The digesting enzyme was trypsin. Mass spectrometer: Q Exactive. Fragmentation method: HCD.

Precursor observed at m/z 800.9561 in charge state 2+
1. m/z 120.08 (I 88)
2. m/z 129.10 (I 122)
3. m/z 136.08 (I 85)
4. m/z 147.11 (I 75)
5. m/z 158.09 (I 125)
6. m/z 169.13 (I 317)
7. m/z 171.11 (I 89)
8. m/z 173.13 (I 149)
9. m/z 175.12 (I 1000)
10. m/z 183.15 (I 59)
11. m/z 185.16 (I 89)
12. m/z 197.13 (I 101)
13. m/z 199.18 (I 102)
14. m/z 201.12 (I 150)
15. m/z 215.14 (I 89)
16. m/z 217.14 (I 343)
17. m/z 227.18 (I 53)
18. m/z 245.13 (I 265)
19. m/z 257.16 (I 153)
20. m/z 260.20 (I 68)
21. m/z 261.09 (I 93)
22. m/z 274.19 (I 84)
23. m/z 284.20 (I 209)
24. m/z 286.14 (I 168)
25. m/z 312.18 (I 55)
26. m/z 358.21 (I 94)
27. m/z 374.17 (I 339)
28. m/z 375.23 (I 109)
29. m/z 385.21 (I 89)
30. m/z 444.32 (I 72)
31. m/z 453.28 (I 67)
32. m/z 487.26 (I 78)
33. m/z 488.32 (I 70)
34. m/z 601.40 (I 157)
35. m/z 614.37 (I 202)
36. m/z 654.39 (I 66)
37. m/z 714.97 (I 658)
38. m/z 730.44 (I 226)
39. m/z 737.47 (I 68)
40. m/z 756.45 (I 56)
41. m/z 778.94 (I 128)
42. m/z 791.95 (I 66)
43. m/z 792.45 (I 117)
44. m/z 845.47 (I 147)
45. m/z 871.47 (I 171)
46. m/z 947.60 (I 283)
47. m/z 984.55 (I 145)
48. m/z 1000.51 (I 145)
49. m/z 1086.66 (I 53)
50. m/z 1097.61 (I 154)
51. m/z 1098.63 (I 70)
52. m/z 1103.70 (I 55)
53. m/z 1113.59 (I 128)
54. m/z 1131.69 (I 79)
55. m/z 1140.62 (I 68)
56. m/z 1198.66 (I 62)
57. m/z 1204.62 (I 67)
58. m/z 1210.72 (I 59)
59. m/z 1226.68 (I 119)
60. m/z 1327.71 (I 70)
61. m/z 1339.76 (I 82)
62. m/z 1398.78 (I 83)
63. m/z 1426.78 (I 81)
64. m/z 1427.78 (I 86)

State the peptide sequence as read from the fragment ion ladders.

From precursor m/z 800.9561 and charge 2+, the neutral mass comes to 1599.898 Da.

y ladder, starting at 19.018 for water plus a proton, read from the C-terminus:
y1 175.12: +156.10 = R
y2 274.19: +99.07 = V
y3 375.23: +101.04 = T
y4 488.32: +113.09 = L/I
y5 601.40: +113.08 = L/I
y6 730.44: +129.04 = E
y7 845.47: +115.03 = D
From the final y ion to the whole peptide (MH+): 755.43 = a gap (residues unknown)

b-ion series, N-terminus onward, starting at 1.007 (a proton):
b2 245.13: +244.12 = possibly F + P, or L/I + M
b3 374.17: +129.04 = E
b4 487.26: +113.09 = L/I
b6 756.45: +269.19 = possibly L/I + R
b7 871.47: +115.02 = D
b8 1000.51: +129.04 = E
b9 1113.59: +113.08 = L/I
b10 1226.68: +113.09 = L/I
From the final b ion to the whole peptide (MH+ minus water): 356.21 = a gap (residues unknown)

From these steps alone: <244.12>EL<269.19>DELLTVR. L is written for L/I.

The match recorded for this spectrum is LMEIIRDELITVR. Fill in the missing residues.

244.12 = LM (calculated 244.125)
269.19 = IR (calculated 269.185)
Peptide mass: 1599.902 Da (calculated).

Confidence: 0.99
Ion assignments:
  158.09 y1-NH3
  173.13 int(TV-CO)
  175.12 y1
  197.13 int(IT-H2O)
  199.18 int(II-CO)
  201.12 int(TV)
  215.14 int(IT)
  217.14 a2
  227.18 int(II)
  245.13 b2
  257.16 y2-NH3
  261.09 int(ME)
  274.19 y2
  358.21 y3-NH3
  374.17 b3
  375.23 y3
  487.26 b4
  488.32 y4
  601.40 y5
  614.37 y10++
  730.44 y6
  756.45 b6
  791.95 parent-H2O++
  792.45 parent-NH3++
  845.47 y7
  871.47 b7
  984.55 y8-NH3
  1000.51 b8
  1113.59 b9
  1210.72 y10-NH3
  1226.68 b10
  1339.76 y11-NH3
Probably mixed in: GDLVIRPLPGLPVVR/2 at m/z 801.00, with b3 286.14, b4 385.21, b6 654.39, y7 737.47, y9 947.60, b11 1131.69